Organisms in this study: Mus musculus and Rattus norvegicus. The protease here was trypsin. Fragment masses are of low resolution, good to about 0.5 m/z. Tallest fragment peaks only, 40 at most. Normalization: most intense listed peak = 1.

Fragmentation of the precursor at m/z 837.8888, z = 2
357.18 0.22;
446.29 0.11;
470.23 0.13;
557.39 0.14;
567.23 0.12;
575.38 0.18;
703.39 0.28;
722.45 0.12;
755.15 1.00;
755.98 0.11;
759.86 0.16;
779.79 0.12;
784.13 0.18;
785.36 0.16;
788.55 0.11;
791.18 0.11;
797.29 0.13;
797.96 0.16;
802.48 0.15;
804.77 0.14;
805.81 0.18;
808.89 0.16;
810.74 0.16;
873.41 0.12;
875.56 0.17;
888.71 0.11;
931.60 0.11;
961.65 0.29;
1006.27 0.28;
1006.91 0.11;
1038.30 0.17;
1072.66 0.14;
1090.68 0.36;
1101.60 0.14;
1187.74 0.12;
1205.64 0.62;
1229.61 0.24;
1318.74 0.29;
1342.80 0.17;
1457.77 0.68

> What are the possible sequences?
(+27.99)-QAELDEEEKEIDAK 90%

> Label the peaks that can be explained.
b12 at 1457.77; y10 at 1205.64; y9 at 1090.68; y8 at 961.65; y11 at 1318.74; y6 at 703.39; b10 at 1229.61; b3 at 357.18; y5 at 575.38; b11 at 1342.80; y13++ at 759.86; a5 or y5-H2O at 557.39; y9-H2O or a9 at 1072.66; b4 at 470.23; b5-H2O at 567.23; y4 at 446.29

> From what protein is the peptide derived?
Protein bassoon (Bsn, O88737, Mus musculus), residues 2971 to 2984; the same sequence is also encoded elsewhere (other genes: 3).

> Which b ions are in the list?
b3, b4, b10, b11 and b12.

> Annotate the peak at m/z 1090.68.
mz=1090.68; ion=y9; description=the last 9 residues (EEEKEIDAK), charge 1+

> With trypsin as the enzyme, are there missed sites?
1, located after K9.